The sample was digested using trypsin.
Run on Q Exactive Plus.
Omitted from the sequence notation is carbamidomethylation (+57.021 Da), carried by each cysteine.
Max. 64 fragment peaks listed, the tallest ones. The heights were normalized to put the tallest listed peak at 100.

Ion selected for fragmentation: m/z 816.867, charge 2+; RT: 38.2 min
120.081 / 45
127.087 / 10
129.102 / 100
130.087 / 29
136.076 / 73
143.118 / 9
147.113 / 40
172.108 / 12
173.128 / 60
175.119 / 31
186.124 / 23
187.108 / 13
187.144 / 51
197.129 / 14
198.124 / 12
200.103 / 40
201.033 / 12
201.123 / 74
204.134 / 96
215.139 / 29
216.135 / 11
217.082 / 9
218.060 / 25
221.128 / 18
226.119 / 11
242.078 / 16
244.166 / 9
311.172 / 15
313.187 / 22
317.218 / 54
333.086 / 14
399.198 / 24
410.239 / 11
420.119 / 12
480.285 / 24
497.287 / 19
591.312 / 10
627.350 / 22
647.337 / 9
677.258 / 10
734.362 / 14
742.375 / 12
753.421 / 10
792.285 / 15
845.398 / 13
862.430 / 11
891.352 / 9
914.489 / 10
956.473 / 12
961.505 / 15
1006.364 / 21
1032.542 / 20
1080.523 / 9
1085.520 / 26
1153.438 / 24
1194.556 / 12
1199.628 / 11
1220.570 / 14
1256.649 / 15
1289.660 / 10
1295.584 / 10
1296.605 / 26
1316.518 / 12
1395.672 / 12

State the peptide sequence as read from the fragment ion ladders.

The precursor at m/z 816.867, charge 2+, has a neutral mass of 1631.719 Da.

y fragments, read from the C-terminus, starting with one water and one proton (19.018):
y1 147.113: +128.095 = K
y2 204.134: +57.021 = G
y3 317.218: +113.084 = L/I
y4 480.285: +163.067 = Y
y5 627.350: +147.065 = F
y6 742.375: +115.025 = D
y8 956.473: +214.098 = a gap, perhaps D + V
y9 1085.520: +129.047 = E
Taking the last y ion from MH+ leaves 547.21 = a gap of unknown composition

b series, read from the N-terminus, beginning at a proton (1.007):
b2 218.060: +217.053 = a gap, perhaps C(+57.02) + G
b3 333.086: +115.026 = D
b4 420.119: +87.033 = S
b6 677.258: +257.139 = a gap, perhaps E + K, or R + T
b7 792.285: +115.027 = D
b8 891.352: +99.067 = V
b10 1153.438: +262.086 = a gap, perhaps D + F, or M + M
b11 1316.518: +163.080 = Y
Step from the last b ion to MH+ less water: 298.20 = a gap of unknown composition

b 420.119 plus y 1085.520 differs from the neutral mass plus two protons by 128.09 = K

Putting the steps together: {217.053}DSKEDVDFYLGK. This is not a full sequence. Leu and Ile weigh the same, so both are written L.

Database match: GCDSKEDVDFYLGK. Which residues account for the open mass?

217.053 Da is GC(cam), whose residues add up to 217.052.
Peptide mass: 1631.714 Da (calculated).

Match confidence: high
Fragment annotation:
| m/z | ion |
|---|---|
| 120.081 | F immonium |
| 129.102 | y1-H2O |
| 130.087 | y1-NH3 |
| 136.076 | Y immonium |
| 147.113 | y1 |
| 186.124 | y2-H2O |
| 187.108 | y2-NH3 |
| 198.124 | int. SK-H2O |
| 204.134 | y2 |
| 216.135 | int. SK |
| 218.060 | b2 |
| 317.218 | y3 |
| 333.086 | b3 |
| 420.119 | b4 |
| 480.285 | y4 |
| 627.350 | y5 |
| 677.258 | b6 |
| 742.375 | y6 |
| 792.285 | b7 |
| 891.352 | b8 |
| 956.473 | y8 |
| 1085.520 | y9 |
| 1153.438 | b10 |
| 1316.518 | b11 |